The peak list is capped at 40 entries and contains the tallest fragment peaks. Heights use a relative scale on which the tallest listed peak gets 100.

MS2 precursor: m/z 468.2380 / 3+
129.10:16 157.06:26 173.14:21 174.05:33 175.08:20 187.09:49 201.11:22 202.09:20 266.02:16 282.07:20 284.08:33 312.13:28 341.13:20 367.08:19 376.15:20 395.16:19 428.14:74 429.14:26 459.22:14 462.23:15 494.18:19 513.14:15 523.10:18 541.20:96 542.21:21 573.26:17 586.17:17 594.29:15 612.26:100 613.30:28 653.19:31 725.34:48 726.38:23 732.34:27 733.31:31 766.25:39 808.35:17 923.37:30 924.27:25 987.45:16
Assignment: NSTIDM(ox)LALSGHK (99%)
Monoisotopic mass: 1401.6922 Da; Intensity explained: 54%; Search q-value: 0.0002; Neutral mass: 1401.692 Da
Fragment ions:
129.10,y1-H2O
174.05,a2
266.02,y2-H2O or b5++
284.08,y2
341.13,y3
428.14,y4
429.14,y4 M+1
462.23,precursor-H2O+++
494.18,y9++
513.14,b5-H2O
541.20,y5
542.21,y5 M+1
594.29,y6-H2O
612.26,y6
613.30,y6 M+1
725.34,y7
726.38,y7 M+1
987.45,y9

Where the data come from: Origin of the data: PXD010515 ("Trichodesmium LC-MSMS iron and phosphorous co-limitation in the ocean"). Organism of origin: Trichodesmium erythraeum IMS101. Sample conditions: strain: IMS101. Digest: trypsin. The peptides were measured on Orbitrap Fusion. Expect fragment mass errors of up to 0.5 m/z.